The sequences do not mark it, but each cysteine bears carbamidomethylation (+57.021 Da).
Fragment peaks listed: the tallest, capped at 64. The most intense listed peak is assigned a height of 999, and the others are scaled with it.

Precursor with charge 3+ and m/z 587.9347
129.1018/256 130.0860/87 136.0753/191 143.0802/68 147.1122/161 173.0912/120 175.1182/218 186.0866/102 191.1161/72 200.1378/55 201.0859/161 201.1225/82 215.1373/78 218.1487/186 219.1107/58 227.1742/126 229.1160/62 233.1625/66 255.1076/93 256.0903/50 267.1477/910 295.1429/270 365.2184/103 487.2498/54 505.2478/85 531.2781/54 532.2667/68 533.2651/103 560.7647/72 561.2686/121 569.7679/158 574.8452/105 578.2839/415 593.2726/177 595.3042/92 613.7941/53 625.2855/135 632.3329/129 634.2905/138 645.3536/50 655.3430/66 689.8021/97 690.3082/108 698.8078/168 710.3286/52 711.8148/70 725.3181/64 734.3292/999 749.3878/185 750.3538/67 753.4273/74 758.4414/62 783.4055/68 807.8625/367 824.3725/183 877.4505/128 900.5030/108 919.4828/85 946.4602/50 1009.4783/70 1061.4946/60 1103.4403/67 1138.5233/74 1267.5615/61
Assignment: FFAEEEKNESGFAEK (very likely, 85%); FFAEEEKNESGFEAK (long shot, 10%)
PTMs: none
Elemental formula: C79H112N18O28
Mass error: -4.0 ppm
Bonds covered: 7 of 14
Order taken from the database: K7-E14
Assigned peaks for the first candidate: 147.1122 -> y1, 1009.4783 -> y9, 505.2478 -> y9++, 1138.5233 -> y10, 569.7679 -> y10++, 1267.5615 -> y11, 634.2905 -> y11++, 698.8078 -> y12++, 734.3292 -> y13++, 807.8625 -> y14++, 295.1429 -> b2, 129.1018 -> y1-H2O, 130.0860 -> y1-NH3, 533.2651 -> y5-H2O, 560.7647 -> y10-H2O++, 625.2855 -> y11-H2O++, 689.8021 -> y12-H2O++, 725.3181 -> y13-H2O++, 267.1477 -> a2, 173.0912 -> internal-AE-CO, 191.1161 -> internal-FA-CO, 201.0859 -> internal-AE, 219.1107 -> internal-FA, 690.3082 -> y12-H2O++ M+1

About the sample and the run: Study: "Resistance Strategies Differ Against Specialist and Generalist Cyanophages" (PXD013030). Recorded for this sample: organism: Synechococcus; treatment: cyanophage infection. The digestion used trypsin. Peptides were fragmented with HCD and the spectra were recorded on Q Exactive.